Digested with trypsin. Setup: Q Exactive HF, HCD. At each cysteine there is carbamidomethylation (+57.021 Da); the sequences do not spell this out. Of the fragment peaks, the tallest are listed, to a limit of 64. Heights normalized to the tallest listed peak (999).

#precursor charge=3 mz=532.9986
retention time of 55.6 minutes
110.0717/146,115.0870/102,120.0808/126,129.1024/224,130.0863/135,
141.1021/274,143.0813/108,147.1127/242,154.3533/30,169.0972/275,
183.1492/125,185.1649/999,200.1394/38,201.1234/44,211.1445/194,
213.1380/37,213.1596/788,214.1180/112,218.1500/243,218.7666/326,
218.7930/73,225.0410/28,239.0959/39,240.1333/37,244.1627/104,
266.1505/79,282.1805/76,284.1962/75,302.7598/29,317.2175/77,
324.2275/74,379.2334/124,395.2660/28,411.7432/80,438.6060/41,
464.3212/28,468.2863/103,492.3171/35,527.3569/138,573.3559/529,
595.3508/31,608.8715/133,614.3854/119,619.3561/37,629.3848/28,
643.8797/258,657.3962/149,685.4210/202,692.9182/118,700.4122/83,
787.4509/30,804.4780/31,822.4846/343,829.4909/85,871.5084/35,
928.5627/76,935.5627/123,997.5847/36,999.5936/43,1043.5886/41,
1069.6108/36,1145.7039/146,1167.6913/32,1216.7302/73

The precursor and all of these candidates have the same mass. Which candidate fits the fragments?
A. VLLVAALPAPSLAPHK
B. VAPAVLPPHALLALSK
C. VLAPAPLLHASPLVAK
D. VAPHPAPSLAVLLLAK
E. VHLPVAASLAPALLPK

Option C. Per candidate, the matched b and y ions number 3 for A, 1 for B, 19 for C, 3 for D and 2 for E.

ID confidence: high
Fragment assignments:
imm. H: 110.0717
y1-H2O: 129.1024
y1-NH3: 130.0863
int AP-CO: 141.1021
y1: 147.1127
int AP: 169.0972
int PL-CO: 183.1492
a2: 185.1649
y2-H2O: 200.1394
y2-NH3: 201.1234
int PL: 211.1445
b2: 213.1596
y2: 218.1500
int APA: 240.1333
int PAP: 266.1505
int LAP: 282.1805
b3: 284.1962
y3: 317.2175
int PLL: 324.2275
int PAPL: 379.2334
int APLL: 395.2660
y8^2: 411.7432
y9^2: 468.2863
int PAPLL: 492.3171
y5: 527.3569
y11^2: 573.3559
y12^2: 608.8715
y6: 614.3854
int PLLHAS: 619.3561
y13^2: 657.3962
y7: 685.4210
y14^2: 692.9182
y8-H2O: 804.4780
y8: 822.4846
y9: 935.5627
y11: 1145.7039
b12: 1167.6913
y12: 1216.7302